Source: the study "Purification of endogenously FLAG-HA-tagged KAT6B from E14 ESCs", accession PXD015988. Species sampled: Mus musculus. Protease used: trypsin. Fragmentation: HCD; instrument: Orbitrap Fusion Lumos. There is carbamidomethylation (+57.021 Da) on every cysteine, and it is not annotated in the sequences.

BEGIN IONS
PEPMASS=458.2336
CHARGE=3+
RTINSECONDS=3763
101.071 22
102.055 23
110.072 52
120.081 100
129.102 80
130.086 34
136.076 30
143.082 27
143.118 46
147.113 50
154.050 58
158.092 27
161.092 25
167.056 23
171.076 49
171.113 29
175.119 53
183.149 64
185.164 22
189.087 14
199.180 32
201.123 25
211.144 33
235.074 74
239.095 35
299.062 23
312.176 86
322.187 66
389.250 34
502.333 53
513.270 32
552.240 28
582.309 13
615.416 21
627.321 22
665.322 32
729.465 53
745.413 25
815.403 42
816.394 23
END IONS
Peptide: SM[Oxidation]LPLSTSLDHR, probability 99%
PTMs: oxidation on M2
Formula: C57H97N17O20S
Mass error: -1.9 ppm
Intensity explained: 28%
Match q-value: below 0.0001
Protein: Gem-associated protein 5 (Gemin5, Q8BX17)
Location: 845-856
Taxon: Mus musculus
Marked peaks:
| m/z | ion |
|---|---|
| 110.072 | imm. H |
| 158.092 | y1-NH3 |
| 171.076 | b2-CH4SO |
| 175.119 | y1 |
| 235.074 | b2 |
| 312.176 | y2 |
| 513.270 | y9++ |
| 627.321 | y5 |
| 815.403 | y7 |